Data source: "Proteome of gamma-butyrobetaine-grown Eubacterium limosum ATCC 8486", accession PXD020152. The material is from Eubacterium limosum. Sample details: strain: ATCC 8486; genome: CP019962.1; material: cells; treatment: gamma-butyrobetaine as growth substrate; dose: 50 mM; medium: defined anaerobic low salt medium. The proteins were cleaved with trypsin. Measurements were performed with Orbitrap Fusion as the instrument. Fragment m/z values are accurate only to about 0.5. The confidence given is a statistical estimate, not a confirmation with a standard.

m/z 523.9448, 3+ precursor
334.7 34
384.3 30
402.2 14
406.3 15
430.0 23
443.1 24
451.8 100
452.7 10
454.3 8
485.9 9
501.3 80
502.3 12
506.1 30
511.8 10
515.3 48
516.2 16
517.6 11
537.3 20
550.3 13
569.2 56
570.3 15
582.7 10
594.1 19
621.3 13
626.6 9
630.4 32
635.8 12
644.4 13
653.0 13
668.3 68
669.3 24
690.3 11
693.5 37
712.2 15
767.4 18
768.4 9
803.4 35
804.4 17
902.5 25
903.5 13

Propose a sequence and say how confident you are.
ALDFGADIVVYSATK
Posterior probability: 0.99

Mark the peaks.
y6²⁺ (334.7) | y7²⁺ (384.3) | b8²⁺ (402.2) | y4 (406.3) | b9²⁺ (451.8) | b10²⁺ (501.3) | y5 (569.2) | y5 M+1 (570.3) | b12²⁺ (626.6) | y12²⁺ (635.8) | b13-H2O²⁺ (653.0) | y6 (668.3) | y6 M+1 (669.3) | b7 (690.3) | y13²⁺ (693.5) | y7 (767.4) | y7 M+1 (768.4) | b8 (803.4) | b8 M+1 (804.4) | b9 (902.5) | b9 M+1 (903.5)

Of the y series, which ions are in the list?
y4, y5, y6, y7, y12 and y13.

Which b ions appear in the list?
b7, b8, b9, b10 and b12.